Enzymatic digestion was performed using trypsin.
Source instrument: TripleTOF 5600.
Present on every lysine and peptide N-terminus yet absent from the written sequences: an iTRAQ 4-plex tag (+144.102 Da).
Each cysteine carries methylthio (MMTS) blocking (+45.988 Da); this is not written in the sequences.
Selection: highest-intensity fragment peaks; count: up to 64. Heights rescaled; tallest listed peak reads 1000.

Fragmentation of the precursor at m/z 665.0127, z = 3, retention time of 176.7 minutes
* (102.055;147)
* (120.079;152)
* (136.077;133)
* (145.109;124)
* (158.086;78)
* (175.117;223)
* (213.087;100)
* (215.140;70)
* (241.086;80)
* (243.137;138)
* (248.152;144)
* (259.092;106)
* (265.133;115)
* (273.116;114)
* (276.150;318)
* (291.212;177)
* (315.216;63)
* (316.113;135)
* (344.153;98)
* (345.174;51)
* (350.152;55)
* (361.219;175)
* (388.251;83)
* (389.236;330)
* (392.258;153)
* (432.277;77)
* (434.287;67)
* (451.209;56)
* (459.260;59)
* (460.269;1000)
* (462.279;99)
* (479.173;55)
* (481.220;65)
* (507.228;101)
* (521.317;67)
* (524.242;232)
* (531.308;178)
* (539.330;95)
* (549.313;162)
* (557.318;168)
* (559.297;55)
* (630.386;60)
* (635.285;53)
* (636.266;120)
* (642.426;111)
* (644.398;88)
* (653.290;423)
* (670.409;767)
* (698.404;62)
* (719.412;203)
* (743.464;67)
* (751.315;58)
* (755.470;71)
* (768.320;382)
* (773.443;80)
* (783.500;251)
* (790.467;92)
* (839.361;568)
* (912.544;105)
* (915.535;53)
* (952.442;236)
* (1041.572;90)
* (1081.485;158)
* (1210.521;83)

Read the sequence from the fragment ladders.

The precursor appears at m/z 665.0127 with charge 3+; its neutral mass is 1992.016 Da.

y fragments, read from the C-terminus, starting with one water and one proton (19.018):
y1 175.117: +156.099 = R
y(n) 524.242: +349.125 = a mass that would fit W + Y
y(n) 653.290: +129.048 = E
y(n) 768.320: +115.030 = D
y(n) 839.361: +71.041 = A
y(n) 952.442: +113.081 = L/I
y(n) 1081.485: +129.043 = E
y(n) 1210.521: +129.036 = E
Gap from the last y ion to MH+: 782.50 = a gap (residues unknown)

The b-ion series, read from the N-terminus, with a start of 1.007 (one proton):
b1 276.150: +275.143 = M with the terminal +144.10
b2 389.236: +113.086 = L/I
b3 460.269: +71.033 = A
b4 557.318: +97.049 = P
b5 670.409: +113.091 = L/I
b6 783.500: +113.091 = L/I
b7 912.544: +129.044 = E
b8 1041.572: +129.028 = E

These steps get as far as MLAPLLEELADE[gap 349.125]R, leaving the gaps open. L is written for L/I.

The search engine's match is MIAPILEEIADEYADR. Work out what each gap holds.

- YAD: calculated 349.127, observed 349.125
The whole peptide comes to 1992.000 Da, against 1992.016 measured.

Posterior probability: 0.99
Annotated peaks:
102.055: Imm-E
136.077: Imm-Y
145.109: whole tag
175.117: y1
248.152: a1
259.092: int(EE)
273.116: y2-NH3
276.150: b1
316.113: int(ADE)
344.153: y3-NH3
389.236: b2
432.277: a3
460.269: b3
507.228: y4-NH3
524.242: y4
557.318: b4
635.285: y5-H2O
636.266: y5-NH3
653.290: y5
670.409: b5
768.320: y6
783.500: b6
839.361: y7
912.544: b7
952.442: y8
1041.572: b8
1081.485: y9
1210.521: y10